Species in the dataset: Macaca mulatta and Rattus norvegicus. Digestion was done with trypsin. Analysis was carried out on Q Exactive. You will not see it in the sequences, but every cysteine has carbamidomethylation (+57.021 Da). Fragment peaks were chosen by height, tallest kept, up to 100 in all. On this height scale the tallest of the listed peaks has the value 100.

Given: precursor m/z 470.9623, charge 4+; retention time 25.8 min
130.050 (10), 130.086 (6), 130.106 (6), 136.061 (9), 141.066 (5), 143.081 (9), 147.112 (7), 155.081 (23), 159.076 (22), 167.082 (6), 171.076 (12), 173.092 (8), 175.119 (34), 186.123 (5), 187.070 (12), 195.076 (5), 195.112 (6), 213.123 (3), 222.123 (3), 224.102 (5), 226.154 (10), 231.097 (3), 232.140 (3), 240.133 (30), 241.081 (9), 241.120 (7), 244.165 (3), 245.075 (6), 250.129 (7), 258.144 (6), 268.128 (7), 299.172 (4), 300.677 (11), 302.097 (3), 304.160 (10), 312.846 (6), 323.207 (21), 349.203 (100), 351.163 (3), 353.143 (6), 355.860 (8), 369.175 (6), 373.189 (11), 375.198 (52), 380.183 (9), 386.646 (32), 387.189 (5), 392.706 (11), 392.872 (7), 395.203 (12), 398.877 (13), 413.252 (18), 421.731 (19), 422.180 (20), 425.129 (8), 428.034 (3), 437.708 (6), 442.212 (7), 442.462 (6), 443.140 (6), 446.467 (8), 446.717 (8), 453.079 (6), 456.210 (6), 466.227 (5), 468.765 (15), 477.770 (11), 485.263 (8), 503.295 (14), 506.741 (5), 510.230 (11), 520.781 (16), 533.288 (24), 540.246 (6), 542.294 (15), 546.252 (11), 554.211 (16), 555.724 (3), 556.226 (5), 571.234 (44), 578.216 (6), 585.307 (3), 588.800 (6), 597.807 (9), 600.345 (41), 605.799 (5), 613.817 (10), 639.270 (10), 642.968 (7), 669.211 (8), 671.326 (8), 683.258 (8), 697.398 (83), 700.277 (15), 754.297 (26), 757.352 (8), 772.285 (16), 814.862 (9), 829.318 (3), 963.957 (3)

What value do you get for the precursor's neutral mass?
With 1.00728 as the proton mass, (m/z − 1.00728) × 4 = 1879.820 Da.

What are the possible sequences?
KEES(ph)DEEEKPPKAER, probability 0.99

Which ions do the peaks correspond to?
- y6++, 349.203
- y6+, 697.398
- y3+, 375.198
- b5-H3PO4+, 571.234
- y5+, 600.345
- y1+, 175.119
- b2-H2O+, 240.133
- y9-H2O++, 533.288
- internal KPP, 323.207
- y7++, 413.252
- y8-H2O++, 468.765
- b6-H3PO4+, 700.277
- y9++, 542.294
- y4+, 503.295
- y8++, 477.770
- y5++, 300.677
- y2+, 304.160
- internal KP, 226.154
- y10-H2O++, 597.807
- b5+, 669.211
- p-H3PO4++++, 446.467
- p-H3PO4++++ isotope, 446.717
- b2-NH3+, 241.120
- b4-H3PO4+, 456.210
- b3-H2O+, 369.175
- b2+, 258.144
- internal PP, 195.112
- internal DE, 245.075
- b3+, 387.189
- b7-H3PO4+, 829.318

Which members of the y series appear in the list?
y1, y2, y3, y4, y5, y6, y7, y8 and y9.